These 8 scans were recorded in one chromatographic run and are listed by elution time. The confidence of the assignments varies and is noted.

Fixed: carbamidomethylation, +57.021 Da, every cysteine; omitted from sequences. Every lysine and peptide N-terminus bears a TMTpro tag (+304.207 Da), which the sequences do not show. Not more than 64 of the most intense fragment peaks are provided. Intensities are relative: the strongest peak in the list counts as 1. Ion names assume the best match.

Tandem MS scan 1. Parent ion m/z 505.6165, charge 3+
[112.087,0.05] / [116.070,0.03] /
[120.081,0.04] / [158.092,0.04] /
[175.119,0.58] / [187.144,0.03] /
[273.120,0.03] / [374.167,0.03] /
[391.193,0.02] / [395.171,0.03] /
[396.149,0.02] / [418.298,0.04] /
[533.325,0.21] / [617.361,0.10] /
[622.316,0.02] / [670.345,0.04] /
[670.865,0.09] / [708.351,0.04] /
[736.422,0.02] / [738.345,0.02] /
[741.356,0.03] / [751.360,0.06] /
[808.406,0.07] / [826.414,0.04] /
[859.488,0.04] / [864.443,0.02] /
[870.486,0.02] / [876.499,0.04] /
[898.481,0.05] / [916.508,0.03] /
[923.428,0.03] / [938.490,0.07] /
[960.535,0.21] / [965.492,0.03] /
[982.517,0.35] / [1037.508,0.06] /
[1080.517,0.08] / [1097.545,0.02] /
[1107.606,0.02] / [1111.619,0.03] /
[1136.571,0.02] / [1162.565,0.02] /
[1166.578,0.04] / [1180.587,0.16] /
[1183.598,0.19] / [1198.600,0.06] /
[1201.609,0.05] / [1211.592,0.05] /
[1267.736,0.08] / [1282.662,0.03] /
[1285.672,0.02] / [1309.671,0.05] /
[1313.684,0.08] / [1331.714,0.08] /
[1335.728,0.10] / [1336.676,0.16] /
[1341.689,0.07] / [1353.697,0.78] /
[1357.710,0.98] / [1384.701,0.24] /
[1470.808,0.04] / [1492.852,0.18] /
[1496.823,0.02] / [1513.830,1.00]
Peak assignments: 175.119 y1 +R | 391.193 y3 +TD | 617.361 y5 +II | 982.517 y8 +TIE(+21.98) | 1097.545 y9 +D | 418.298 b1 +I | 533.325 b2 +D | 898.481 b5 +TIE(+21.98) | 158.092 y1-NH3 | 273.120 y2-NH3 | 374.167 y3-NH3 | 751.360 y6-NH3 | 864.443 y7-NH3 | 965.492 y8-NH3 | 1080.517 y9-NH3 | 870.486 a5 | 112.087 Imm-R-NH3
Sequences that fit:
* IDTIEIITDR plus a sodium ion in place of a proton (+21.982 Da), site not determined | 90%
Protein: Heterogeneous nuclear ribonucleoproteins A2/B1 (Hnrnpa2b1, A7VJC2); Measured neutral mass: 1513.828 Da

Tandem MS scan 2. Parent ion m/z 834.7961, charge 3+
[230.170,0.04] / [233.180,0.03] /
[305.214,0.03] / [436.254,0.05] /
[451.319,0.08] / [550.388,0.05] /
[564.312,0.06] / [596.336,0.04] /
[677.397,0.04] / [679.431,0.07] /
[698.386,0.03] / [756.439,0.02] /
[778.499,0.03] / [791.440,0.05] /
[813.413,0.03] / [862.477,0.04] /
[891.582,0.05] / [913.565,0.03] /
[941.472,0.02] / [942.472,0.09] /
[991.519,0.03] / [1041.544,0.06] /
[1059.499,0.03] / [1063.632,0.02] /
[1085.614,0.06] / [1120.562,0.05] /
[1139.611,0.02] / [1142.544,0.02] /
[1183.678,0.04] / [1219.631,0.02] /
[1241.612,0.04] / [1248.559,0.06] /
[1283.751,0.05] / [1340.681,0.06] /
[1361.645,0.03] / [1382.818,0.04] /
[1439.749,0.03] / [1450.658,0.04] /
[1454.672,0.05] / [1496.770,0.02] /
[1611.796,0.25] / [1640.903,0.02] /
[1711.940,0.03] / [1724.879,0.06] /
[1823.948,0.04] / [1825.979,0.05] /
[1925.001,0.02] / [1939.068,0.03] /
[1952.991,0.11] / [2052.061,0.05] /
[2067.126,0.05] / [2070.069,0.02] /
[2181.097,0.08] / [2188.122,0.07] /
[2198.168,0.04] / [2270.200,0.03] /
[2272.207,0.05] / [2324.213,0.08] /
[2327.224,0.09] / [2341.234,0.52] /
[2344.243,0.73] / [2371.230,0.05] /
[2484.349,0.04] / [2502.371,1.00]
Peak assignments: no ion series assigned
Sequences that fit: no confident match
Measured neutral mass: 2501.366 Da

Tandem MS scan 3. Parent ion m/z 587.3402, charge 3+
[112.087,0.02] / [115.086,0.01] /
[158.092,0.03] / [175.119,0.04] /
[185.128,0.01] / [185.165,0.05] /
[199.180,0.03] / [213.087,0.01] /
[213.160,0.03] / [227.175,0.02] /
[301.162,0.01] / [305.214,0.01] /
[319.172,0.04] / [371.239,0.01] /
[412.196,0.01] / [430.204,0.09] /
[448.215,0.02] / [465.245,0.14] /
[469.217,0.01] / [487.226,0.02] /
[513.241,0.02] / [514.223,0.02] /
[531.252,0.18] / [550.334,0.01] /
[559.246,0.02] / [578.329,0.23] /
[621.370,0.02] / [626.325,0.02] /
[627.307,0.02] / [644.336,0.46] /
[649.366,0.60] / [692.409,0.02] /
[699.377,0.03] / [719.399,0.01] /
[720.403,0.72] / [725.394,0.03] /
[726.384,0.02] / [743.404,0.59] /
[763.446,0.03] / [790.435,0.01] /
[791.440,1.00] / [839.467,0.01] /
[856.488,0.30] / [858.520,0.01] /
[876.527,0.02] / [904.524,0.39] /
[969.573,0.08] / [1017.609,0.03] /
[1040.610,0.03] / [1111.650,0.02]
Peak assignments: 175.119 y1 +R | 319.172 y3 +SG | 448.215 y4 +E | 531.252 y5 +T(-18.01) | 644.336 y6 +L | 743.404 y7 +V | 856.488 y8 +I | 969.573 y9 +L | 1040.610 y10 +A | 1111.650 y11 +A | 465.245 b1 +C | 578.329 b2 +L | 649.366 b3 +A | 720.403 b4 +A | 791.440 b5 +A | 904.524 b6 +L | 1017.609 b7 +I | 158.092 y1-NH3 | 301.162 y3-H2O | 430.204 y4-H2O | 513.241 y5-H2O | 514.223 y5-NH3 | 626.325 y6-H2O | 627.307 y6-NH3 | 725.394 y7-H2O | 726.384 y7-NH3 | 839.467 y8-NH3 | 550.334 a2 | 621.370 a3 | 692.409 a4 | 763.446 a5 | 876.527 a6 | 185.128 int. LA | 185.165 int. IV-CO | 199.180 int. LI-CO | 213.087 int. T(-18.01)E | 213.160 int. IV | 227.175 int. LI | 112.087 Imm-R-NH3 | 305.214 whole tag
Sequences that fit:
* CLAAALIVLT(-18.01)ESGR | 50%
* CLAAALIVLTE(-18.01)SGR | 30%
* CLAAALIVLTES(-18.01)GR | 10%
These differ only in where the modification sits.
Measured neutral mass: 1758.999 Da

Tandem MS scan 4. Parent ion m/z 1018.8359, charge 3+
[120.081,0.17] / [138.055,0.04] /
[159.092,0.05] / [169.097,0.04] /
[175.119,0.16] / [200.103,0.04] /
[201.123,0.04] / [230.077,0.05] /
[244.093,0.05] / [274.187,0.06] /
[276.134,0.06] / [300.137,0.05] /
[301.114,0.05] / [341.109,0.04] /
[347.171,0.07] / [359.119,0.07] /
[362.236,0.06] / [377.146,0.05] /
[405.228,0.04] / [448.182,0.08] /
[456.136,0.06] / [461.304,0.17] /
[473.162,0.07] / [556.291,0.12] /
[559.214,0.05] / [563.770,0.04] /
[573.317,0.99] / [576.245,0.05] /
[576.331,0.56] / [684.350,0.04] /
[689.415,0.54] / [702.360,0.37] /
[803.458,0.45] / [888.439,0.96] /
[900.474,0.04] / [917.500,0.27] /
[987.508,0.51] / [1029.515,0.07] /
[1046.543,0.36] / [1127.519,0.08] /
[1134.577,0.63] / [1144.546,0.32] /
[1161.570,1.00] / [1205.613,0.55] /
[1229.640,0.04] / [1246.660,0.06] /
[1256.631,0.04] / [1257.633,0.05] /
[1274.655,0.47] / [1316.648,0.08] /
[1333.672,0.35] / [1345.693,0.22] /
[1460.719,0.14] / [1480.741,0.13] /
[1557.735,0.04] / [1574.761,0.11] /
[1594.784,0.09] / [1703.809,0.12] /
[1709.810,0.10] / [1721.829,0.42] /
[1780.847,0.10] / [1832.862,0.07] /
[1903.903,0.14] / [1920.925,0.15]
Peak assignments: 175.119 y1 +R | 274.187 y2 +V | 405.228 y3 +M | 573.317 y5 +PA | 702.360 y6 +E | 888.439 y7 +W | 987.508 y8 +V | 1134.577 y9 +F | 1205.613 y10 +A | 1333.672 y11 +Q | 1480.741 y12 +F | 1594.784 y13 +N | 1709.810 y14 +D | 1780.847 y15 +A | 362.236 b1 +G | 461.304 b2 +V | 576.331 b3 +D | 689.415 b4 +I | 803.458 b5 +N | 917.500 b6 +N | 1046.543 b7 +E | 1161.570 b8 +D | 1274.655 b9 +I | 1345.693 b10 +A | 1460.719 b11 +D | 1574.761 b12 +N | 1721.829 b13 +F | 1920.925 b15 +QA | 556.291 y5-NH3 | 684.350 y6-H2O | 1316.648 y11-NH3 | 900.474 b6-NH3 | 1029.515 b7-NH3 | 1144.546 b8-NH3 | 1257.633 b9-NH3 | 1557.735 b12-NH3 | 1703.809 b13-H2O | 1832.862 b14-NH3 | 1903.903 b15-NH3 | 1246.660 a9 | 169.097 int. PA | 200.103 int. QA | 230.077 int. DN | 244.093 int. NE | 276.134 int. FQ | 300.137 int. PAM | 301.114 int. ADN | 341.109 int. NED-H2O | 347.171 int. FQA | 359.119 int. NED | 377.146 int. DNF | 448.182 int. ADNF | 473.162 int. NNED | 120.081 Imm-F | 159.092 Imm-W
Sequences that fit:
* GVDINNEDIADNFQAFVWEPAMVR | 99%
Modifications: only the fixed ones; Matched intensity: 97%; Backbone bonds with an ion: 22 of 23; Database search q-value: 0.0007; Protein: T-complex protein 1 subunit eta (Cct7, A0A8I6AR12); Measured neutral mass: 3053.486 Da; Order not fixed by the main ion series: P20-A21

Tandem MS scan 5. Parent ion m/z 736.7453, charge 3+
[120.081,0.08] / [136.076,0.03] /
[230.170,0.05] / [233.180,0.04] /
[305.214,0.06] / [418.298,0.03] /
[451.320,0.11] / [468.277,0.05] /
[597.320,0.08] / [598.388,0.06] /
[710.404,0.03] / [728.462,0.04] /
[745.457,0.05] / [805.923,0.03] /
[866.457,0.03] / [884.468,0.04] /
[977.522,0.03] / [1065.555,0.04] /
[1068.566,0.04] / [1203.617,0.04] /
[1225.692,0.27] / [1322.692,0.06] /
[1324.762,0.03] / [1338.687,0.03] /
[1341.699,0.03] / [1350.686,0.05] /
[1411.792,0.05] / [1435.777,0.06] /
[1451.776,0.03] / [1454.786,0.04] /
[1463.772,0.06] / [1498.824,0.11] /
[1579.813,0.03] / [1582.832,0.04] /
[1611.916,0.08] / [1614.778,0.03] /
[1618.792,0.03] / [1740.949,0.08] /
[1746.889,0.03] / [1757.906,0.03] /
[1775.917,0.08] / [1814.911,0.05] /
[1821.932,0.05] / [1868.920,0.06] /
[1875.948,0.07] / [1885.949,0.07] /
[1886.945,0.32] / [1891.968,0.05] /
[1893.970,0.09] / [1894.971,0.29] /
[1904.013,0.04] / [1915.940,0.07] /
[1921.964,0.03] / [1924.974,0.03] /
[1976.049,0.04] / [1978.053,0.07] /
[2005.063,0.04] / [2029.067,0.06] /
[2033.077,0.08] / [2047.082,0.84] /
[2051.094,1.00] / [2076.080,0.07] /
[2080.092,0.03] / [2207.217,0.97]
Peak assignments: no ion series assigned
Sequences that fit: no confident match
Measured neutral mass: 2207.214 Da

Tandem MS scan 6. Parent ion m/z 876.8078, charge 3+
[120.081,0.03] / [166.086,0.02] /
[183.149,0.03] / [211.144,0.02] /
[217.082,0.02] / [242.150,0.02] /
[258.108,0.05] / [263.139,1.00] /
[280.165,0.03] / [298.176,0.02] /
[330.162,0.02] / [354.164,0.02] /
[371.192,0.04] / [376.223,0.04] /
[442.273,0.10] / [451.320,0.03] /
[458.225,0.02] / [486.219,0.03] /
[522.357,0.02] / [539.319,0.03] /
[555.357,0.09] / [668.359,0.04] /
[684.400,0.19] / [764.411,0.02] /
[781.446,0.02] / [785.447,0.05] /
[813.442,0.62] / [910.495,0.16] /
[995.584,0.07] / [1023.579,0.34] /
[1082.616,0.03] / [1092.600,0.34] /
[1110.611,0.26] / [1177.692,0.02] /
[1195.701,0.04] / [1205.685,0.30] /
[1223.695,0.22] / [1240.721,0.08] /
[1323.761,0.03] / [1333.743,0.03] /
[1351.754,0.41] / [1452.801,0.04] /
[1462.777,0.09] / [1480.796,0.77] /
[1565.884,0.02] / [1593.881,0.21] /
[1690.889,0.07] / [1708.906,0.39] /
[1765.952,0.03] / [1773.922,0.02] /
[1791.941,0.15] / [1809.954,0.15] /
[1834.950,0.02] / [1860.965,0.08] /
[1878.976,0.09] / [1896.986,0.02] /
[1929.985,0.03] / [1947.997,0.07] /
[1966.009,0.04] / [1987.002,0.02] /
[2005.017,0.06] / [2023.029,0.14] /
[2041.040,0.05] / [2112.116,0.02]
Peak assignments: 166.086 y1 +F | 263.139 y2 +P | 376.223 y3 +L | 442.273 b1 +H | 555.357 b2 +L | 684.400 b3 +E | 813.442 b4 +E | 910.495 b5 +P | 1023.579 b6 +L | 1110.611 b7 +S | 1223.695 b8 +L | 1351.754 b9 +Q | 1480.796 b10 +E | 1593.881 b11 +L | 1708.906 b12 +D | 1809.954 b13 +T | 1896.986 b14 +S | 2041.040 b16 +SG | 1092.600 b7-H2O | 1205.685 b8-H2O | 1333.743 b9-H2O | 1462.777 b10-H2O | 1690.889 b12-H2O | 1791.941 b13-H2O | 1878.976 b14-H2O | 1966.009 b15-H2O | 2023.029 b16-H2O | 785.447 a4 | 995.584 a6 | 1082.616 a7 | 1195.701 a8 | 1323.761 a9 | 1452.801 a10 | 1565.884 a11 | 183.149 int. PL-CO | 211.144 int. PL | 217.082 int. DT | 242.150 int. LQ | 258.108 int. QE | 280.165 int. PLS-H2O | 298.176 int. PLS | 371.192 int. LQE | 458.225 int. SLQE | 486.219 int. QELD | 539.319 int. PLSLQ | 668.359 int. PLSLQE | 120.081 Imm-F
Sequences that fit:
* HLEEPLSLQELDTSSGVLLPF | 99%
Modifications: only the fixed ones; Matched intensity: 92%; Backbone bonds with an ion: 18 of 20; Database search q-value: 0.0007; Protein: Coronin-1A (Coro1a, Q91ZN1); Measured neutral mass: 2627.402 Da; Order not fixed by the main ion series: S15-G16, V17-L18

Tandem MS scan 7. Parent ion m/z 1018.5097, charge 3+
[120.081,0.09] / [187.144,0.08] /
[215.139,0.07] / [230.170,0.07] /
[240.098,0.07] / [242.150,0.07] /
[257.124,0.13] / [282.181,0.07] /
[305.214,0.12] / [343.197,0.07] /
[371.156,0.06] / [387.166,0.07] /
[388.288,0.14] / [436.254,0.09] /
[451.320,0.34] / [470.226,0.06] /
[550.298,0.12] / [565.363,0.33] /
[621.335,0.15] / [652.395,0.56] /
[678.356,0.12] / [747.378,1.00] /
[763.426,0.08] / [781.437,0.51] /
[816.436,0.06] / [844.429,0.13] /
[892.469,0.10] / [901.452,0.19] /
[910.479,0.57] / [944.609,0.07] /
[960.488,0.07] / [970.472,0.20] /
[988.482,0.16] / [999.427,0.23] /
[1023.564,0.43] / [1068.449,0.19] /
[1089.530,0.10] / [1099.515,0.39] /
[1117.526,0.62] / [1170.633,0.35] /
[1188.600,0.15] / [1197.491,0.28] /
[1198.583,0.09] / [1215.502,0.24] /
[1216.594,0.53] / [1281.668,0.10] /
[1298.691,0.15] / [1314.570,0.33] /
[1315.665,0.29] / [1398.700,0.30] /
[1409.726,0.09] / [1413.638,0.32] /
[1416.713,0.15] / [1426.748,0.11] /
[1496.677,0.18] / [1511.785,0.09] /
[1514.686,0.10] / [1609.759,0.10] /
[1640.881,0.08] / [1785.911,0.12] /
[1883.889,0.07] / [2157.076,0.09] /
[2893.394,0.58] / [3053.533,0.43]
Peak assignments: 451.320 y1 +K | 565.363 y2 +N | 652.395 y3 +S | 781.437 y4 +E | 910.479 y5 +E | 1023.564 y6 +L | 1170.633 y7 +F | 1298.691 y8 +Q | 1426.748 y9 +Q | 1640.881 y11 +TL | 436.254 b1 +M | 550.298 b2 +N | 621.335 b3 +A | 678.356 b4 +G | 999.427 b7 +S(+79.97)PG | 1215.502 b9 +SE | 1314.570 b10 +V | 1413.638 b11 +V | 1514.686 b12 +T | 1883.889 b15 +LQQ | 763.426 y4-H2O | 892.469 y5-H2O | 1281.668 y8-NH3 | 1409.726 y9-NH3 | 747.378 b5-H3PO4 | 844.429 b6-H3PO4 | 901.452 b7-H3PO4 | 988.482 b8-H3PO4 | 1068.449 b8-H2O | 1117.526 b9-H3PO4 | 1197.491 b9-H2O | 1216.594 b10-H3PO4 | 1315.665 b11-H3PO4 | 1416.713 b12-H3PO4 | 1496.677 b12-H2O | 1609.759 b13-H2O | 1785.911 b15-H3PO4 | 187.144 int. TL-CO | 215.139 int. TL | 242.150 int. LQ | 257.124 int. QQ | 343.197 int. TLQ | 371.156 int. PGSE | 470.226 int. PGSEV | 120.081 Imm-F | 305.214 whole tag
Sequences that fit:
* MNAGS(+79.97)PGSEVVTLQQFLEESNK | 98%
Modifications: phosphorylation on S5; Matched intensity: 77%; Backbone bonds with an ion: 18 of 21; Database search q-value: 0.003; Protein: Coiled coil domain containing 88A (Ccdc88a, A0ABK0LW68); Measured neutral mass: 3052.507 Da; Order not fixed by the main ion series: S5-G7, S8-E9

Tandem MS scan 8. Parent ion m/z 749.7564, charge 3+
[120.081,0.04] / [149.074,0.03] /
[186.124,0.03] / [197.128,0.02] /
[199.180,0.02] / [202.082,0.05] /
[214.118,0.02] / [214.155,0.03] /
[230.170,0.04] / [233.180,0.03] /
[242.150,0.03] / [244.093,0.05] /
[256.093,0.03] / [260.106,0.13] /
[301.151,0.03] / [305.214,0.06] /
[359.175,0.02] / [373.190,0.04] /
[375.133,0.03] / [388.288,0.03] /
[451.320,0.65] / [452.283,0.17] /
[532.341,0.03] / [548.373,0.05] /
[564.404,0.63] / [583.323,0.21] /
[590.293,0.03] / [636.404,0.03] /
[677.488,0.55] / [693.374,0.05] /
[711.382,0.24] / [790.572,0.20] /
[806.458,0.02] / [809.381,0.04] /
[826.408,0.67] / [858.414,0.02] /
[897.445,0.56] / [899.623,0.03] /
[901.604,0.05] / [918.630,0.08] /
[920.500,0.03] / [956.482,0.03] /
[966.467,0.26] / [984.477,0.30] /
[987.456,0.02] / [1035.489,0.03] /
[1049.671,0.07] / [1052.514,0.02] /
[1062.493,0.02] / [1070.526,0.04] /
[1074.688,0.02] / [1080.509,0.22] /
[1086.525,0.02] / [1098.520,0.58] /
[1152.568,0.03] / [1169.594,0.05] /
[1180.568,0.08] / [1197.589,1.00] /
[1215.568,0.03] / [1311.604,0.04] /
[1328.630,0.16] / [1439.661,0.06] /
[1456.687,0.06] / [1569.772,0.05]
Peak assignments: 451.320 y1 +K | 564.404 y2 +L | 677.488 y3 +L | 790.572 y4 +I | 918.630 y5 +Q | 1049.671 y6 +M | 452.283 b1 +F | 583.323 b2 +M | 711.382 b3 +Q | 826.408 b4 +D | 897.445 b5 +A | 984.477 b6 +S | 1098.520 b7 +N | 1197.589 b8 +V | 1328.630 b9 +M | 1456.687 b10 +Q | 1569.772 b11 +I | 901.604 y5-NH3 | 693.374 b3-H2O | 809.381 b4-NH3 | 966.467 b6-H2O | 1080.509 b7-H2O | 1180.568 b8-NH3 | 1311.604 b9-NH3 | 1439.661 b10-NH3 | 956.482 a6 | 1070.526 a7 | 1169.594 a8 | 186.124 int. NV-CO | 202.082 int. SN | 214.118 int. NV | 214.155 int. QI-CO | 242.150 int. QI | 244.093 int. QD | 260.106 int. MQ | 301.151 int. SNV | 359.175 int. VMQ | 373.190 int. MQI | 375.133 int. MQD | 120.081 Imm-F | 305.214 whole tag
Sequences that fit:
* FMQDASNVMQILLK with an M+1 precursor | 99%
Modifications: only the fixed ones; Matched intensity: 92%; Backbone bonds with an ion: 13 of 13; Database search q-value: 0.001; Protein: Ran-binding protein 6 (Ranbp6, D4A634); Measured neutral mass: 2246.247 Da (M+1 peak); Order not fixed by the main ion series: none

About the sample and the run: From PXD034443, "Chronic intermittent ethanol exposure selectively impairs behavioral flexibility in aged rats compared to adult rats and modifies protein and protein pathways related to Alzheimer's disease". This sample is of Rattus norvegicus origin. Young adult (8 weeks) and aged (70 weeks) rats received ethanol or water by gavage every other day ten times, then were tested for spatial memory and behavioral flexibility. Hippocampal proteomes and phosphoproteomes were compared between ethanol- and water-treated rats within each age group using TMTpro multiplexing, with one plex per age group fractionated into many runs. Digestion: trypsin. Acquisition instrument: Q Exactive HF.